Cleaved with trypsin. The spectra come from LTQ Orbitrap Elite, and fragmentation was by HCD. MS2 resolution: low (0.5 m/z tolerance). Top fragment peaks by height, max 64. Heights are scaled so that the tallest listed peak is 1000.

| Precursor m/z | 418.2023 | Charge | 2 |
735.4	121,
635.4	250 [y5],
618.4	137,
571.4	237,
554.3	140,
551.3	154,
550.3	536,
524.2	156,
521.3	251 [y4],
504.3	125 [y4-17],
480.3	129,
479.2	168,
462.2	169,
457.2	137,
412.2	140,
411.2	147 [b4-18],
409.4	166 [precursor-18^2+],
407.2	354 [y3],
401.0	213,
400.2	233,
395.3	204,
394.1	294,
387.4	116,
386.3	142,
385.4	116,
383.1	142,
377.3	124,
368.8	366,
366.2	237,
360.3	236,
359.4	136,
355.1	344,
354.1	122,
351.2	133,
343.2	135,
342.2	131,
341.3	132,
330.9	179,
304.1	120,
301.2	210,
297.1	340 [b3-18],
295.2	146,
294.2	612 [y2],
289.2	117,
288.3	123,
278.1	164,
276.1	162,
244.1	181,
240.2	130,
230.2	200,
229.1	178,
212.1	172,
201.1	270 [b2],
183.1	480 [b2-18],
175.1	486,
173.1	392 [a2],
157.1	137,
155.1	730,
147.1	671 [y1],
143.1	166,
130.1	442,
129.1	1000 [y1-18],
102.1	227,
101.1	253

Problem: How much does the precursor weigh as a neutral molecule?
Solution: 834.390 Da, calculated as (m/z − 1.00728) × 2.

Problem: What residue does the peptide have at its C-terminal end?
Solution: Lysine (K)

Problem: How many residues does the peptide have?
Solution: The peptide has 7 residues.

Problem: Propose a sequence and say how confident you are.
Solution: EANNIM[Oxidation]K (99%)

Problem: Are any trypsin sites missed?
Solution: It has none.

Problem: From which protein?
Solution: H+-ATPase subunit H (Ccel_1879, B8I384, Ruminiclostridium cellulolyticum), residues 68 to 74.